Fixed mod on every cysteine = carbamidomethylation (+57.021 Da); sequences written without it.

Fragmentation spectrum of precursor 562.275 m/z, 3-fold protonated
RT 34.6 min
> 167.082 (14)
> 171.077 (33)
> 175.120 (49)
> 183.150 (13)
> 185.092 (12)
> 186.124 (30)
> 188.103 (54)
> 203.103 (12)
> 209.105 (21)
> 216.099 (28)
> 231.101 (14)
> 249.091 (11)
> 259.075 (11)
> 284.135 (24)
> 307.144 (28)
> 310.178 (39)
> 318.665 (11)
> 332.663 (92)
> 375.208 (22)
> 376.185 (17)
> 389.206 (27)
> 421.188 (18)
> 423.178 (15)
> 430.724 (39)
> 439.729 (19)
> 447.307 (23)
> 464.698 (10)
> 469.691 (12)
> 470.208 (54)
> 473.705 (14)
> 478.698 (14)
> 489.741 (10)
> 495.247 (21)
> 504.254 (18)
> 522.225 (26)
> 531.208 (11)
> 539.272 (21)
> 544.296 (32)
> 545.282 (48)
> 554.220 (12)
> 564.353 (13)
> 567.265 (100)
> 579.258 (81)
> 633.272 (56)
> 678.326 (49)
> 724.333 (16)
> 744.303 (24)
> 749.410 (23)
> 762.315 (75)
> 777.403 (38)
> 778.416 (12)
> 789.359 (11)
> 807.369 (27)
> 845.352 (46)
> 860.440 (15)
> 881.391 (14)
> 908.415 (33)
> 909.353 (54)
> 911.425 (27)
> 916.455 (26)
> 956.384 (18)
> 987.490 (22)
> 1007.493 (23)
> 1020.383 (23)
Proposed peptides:
1) HRDSAPLTEVGTNCK	very high, 99%
Modified residues: only the fixed ones
Molecular formula: C68H113N23O25S
Matched intensity: 39%
Backbone bonds with an ion: 8 of 14
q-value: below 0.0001
Measured neutral mass: 1683.803 Da
Residues the ladder does not order: H1-A5, G11-T12, C14-K15
Interpreted peaks: y2 at 307.144 | y3 at 421.188 | y5 at 579.258 | y6 at 678.326 | y7 at 807.369 | y8 at 908.415 | b5 at 567.265 | b5++ at 284.135 | b6++ at 332.663 | b7 at 777.403 | b7++ at 389.206 | b8++ at 439.729 | b9 at 1007.493 | b9++ at 504.254 | y7-H2O at 789.359 | b8-H2O at 860.440 | b8-H2O++ at 430.724 | b9-H2O++ at 495.247 | a5 at 539.272 | a7 at 749.410
Probable co-eluting peptide: NTM(ox)EYCYK, charge 2, m/z 562.72; its peaks: b2 at 216.099 | y2 at 310.178 | y3 at 470.208 | y4 at 633.272 | y5 at 762.315 | y6 at 909.353

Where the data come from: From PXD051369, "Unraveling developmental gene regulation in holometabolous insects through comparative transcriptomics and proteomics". This one is from Bombyx mori. The proteins had been digested by trypsin. Acquisition: HCD on Orbitrap Exploris 480.